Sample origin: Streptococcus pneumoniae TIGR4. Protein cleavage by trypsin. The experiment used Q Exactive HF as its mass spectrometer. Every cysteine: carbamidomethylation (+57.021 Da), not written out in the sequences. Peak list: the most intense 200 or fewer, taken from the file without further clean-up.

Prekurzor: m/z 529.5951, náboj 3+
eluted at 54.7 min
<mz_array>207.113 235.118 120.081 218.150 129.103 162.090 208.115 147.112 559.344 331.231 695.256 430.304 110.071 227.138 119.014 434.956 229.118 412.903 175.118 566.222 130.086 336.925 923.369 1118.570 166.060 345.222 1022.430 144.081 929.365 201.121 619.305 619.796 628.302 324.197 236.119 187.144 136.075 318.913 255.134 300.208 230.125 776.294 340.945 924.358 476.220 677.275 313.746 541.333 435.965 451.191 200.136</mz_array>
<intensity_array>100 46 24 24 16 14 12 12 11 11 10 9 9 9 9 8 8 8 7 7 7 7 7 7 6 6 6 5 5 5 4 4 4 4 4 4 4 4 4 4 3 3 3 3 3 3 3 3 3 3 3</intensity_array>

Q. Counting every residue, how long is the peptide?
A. Length: 14 residues.

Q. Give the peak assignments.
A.
  147.112 y1 +K
  218.150 y2 +A
  331.231 y3 +I
  430.304 y4 +V
  559.344 y5 +E
  1118.570 y10
  628.302 y11++ +H
  235.118 b4++
  929.365 b8
  129.103 y1-H2O
  130.086 y1-NH3
  201.121 y2-NH3
  541.333 y5-H2O
  619.305 y11-H2O++
  619.796 y11-NH3++
  207.113 a2
  229.118 EV internal
  451.191 PHTD internal
  566.222 PHTDD internal
  110.071 H immonium
  120.081 F immonium
  208.115 a2 13C

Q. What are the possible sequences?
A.
1. SFPHTDDEVEVIAK	secure, 99%

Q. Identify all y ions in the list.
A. y1, y2, y3, y4, y5, y10 and y11.

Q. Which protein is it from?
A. Uncharacterized protein (SP_1145, A0A0H2UQ82), residues 186 to 199.